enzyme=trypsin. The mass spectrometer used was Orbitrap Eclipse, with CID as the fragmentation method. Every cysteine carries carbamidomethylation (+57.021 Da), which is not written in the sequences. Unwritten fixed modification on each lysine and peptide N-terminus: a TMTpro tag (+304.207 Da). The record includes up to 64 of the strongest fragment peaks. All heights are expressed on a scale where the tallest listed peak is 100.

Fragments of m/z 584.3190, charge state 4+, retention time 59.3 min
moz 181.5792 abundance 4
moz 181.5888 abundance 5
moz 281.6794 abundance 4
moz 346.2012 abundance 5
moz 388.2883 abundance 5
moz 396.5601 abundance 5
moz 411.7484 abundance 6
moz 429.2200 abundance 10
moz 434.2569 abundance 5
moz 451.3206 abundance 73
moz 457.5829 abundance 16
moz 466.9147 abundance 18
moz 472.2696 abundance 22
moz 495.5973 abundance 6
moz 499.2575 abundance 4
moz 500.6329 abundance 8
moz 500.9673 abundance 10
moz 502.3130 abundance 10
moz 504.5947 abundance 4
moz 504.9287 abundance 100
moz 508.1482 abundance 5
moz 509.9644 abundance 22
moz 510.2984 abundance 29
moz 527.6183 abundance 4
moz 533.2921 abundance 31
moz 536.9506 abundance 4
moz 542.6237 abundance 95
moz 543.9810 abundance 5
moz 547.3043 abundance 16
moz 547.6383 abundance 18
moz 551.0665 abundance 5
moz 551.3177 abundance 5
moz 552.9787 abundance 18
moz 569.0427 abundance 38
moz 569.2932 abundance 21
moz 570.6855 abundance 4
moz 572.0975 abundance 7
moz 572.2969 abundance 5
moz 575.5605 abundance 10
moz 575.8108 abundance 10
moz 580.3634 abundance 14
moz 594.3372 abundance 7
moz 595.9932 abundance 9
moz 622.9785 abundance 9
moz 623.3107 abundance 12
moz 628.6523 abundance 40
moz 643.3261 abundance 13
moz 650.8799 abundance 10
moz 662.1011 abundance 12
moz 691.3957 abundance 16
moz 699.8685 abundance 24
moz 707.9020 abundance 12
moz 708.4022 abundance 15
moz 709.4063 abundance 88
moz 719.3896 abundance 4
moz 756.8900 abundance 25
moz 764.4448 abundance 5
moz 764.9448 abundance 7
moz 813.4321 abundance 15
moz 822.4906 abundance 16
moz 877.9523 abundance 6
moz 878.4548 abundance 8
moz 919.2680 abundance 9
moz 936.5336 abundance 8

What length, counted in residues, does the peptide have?
11 residues.

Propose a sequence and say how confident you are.
#1 EKHS(+79.97)DINIEEK | 99%

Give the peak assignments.
ion	m/z
y(1)	451.32
y(2)	580.36
y(3)	709.41
y(4)	822.49
y(4)++	411.75
y(5)	936.53
b(1)	434.26
b(3)++	502.31
b(5)++	643.33
b(5)+++	429.22
b(6)++	699.87
b(6)+++	466.91
b(7)++	756.89
b(7)+++	504.93
b(8)++	813.43
b(8)+++	542.62
b(9)++	877.95
b(10)+++	628.65
y(2)-H2O++	281.68
y(3)-H2O	691.40
y(3)-H2O++	346.20
b(5)-H3PO4++	594.34
b(6)-H3PO4++	650.88
b(7)-H3PO4++	707.90
b(8)-H3PO4++	764.44
b(7)-H3PO4++ isotope	708.40
b(8)-H3PO4++ isotope	764.94
b(9)++ isotope	878.45

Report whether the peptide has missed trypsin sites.
1; cleavage was missed after K2.

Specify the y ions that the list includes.
y1, y2, y3, y4 and y5.

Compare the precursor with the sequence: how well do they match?
Referenced to the computed m/z of 584.3185, the error is +0.8 ppm.

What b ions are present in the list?
b1, b3, b5, b6, b7, b8, b9 and b10.